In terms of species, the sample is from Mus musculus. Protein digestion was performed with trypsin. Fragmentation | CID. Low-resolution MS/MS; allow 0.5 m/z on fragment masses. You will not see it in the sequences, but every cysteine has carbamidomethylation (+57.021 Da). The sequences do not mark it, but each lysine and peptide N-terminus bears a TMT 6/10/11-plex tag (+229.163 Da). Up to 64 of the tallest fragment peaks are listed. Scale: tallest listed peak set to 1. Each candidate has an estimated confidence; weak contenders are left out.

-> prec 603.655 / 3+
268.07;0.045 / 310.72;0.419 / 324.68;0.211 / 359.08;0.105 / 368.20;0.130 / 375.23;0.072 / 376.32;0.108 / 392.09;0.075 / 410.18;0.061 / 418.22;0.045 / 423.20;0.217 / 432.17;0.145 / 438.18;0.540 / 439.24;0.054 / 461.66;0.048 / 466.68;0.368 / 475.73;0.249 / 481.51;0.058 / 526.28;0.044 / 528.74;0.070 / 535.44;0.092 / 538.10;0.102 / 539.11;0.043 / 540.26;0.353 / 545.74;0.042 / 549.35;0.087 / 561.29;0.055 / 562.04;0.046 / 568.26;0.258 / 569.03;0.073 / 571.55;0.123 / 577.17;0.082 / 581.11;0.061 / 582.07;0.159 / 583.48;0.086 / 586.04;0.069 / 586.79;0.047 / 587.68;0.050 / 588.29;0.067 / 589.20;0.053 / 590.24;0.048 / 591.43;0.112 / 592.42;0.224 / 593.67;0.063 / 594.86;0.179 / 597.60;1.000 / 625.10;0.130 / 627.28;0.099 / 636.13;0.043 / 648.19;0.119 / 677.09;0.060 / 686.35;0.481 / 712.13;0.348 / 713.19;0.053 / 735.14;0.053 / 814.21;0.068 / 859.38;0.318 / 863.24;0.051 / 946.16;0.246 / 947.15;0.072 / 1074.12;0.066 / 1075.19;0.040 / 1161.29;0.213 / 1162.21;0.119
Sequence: AHPLSQSFSSYSIR
Match probability: 99%
Modifications: only the fixed ones
Bonds covered: 10 of 13
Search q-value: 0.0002
Source protein: Tumor protein D52-like 2 (Tpd52l2, A2AUD5)
Species: Mus musculus
Observed mass: 1807.943 Da
Explained peaks:
m/z 597.60: prec-H2O+++
m/z 438.18: b(2)
m/z 686.35: y(12)++
m/z 466.68: b(7)-H2O++
m/z 540.26: b(8)-H2O++
m/z 712.13: y(6)
m/z 859.38: y(7)
m/z 475.73: b(7)++
m/z 946.16: y(8)
m/z 592.42: b(9)++
m/z 1161.29: y(10)
m/z 324.68: b(4)++
m/z 432.17: b(6)++
m/z 625.10: y(5)
m/z 368.20: b(5)++
m/z 1162.21: y(10) iso1
m/z 648.19: b(4)
m/z 538.10: y(4)
m/z 627.28: b(10)-H2O++
m/z 549.35: b(8)++
m/z 375.23: y(3)
m/z 947.15: y(8) iso1
m/z 581.11: y(10)++
m/z 410.18: a(2)
m/z 439.24: b(2) iso1
m/z 735.14: b(5)
m/z 713.19: y(6) iso1
m/z 863.24: b(6)
m/z 268.07: b(3)++
m/z 636.13: b(10)++
m/z 539.11: y(4) iso1